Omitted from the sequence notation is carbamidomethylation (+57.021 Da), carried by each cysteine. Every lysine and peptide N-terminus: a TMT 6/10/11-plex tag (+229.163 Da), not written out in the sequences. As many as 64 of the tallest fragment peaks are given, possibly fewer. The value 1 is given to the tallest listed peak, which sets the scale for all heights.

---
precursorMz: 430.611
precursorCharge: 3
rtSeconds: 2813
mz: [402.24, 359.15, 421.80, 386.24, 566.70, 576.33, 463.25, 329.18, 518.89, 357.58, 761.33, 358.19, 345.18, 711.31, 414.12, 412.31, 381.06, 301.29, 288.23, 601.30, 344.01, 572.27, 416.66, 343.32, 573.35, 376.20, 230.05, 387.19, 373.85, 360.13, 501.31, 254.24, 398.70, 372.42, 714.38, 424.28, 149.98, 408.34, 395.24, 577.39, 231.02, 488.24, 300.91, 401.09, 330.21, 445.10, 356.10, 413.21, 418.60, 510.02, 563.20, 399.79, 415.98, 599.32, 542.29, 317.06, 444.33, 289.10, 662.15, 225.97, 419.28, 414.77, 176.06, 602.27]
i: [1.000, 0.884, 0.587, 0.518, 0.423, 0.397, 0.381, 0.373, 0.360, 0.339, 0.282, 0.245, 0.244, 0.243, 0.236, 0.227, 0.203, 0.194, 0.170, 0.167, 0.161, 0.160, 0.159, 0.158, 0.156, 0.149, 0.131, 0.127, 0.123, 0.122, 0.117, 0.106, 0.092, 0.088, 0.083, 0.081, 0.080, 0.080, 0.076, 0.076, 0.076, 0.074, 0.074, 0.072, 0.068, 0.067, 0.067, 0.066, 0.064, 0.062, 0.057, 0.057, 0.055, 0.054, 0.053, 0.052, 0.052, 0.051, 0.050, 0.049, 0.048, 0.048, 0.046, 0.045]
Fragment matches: 376.20 y1; 576.33 y3; 345.18 y4 2+; 402.24 y5 2+; 359.15 b1; 488.24 b2; 601.30 b3; 714.38 b4; 357.58 b4 2+; 360.13 b1 iso1; 577.39 y3 iso1; 602.27 b3 iso1
Peptide: EELLSLK, probability 90%
Molecular formula: C53[13C]8H106N10[15N]2O17 | Theoretical neutral mass: 1288.8008 Da | Share of listed intensity explained: 32% | Bonds covered: 5 of 6 | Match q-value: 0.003

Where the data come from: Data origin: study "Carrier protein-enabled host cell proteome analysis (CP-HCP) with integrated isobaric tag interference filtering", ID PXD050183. Species sampled: Escherichia coli. Conditions of this sample: strain: DH5-alpha; material: cell lysate digest; medium: LB broth. enzyme=trypsin. MS instrument: Orbitrap Fusion | fragmentation: CID. Fragment masses are of low resolution, good to about 0.5 m/z.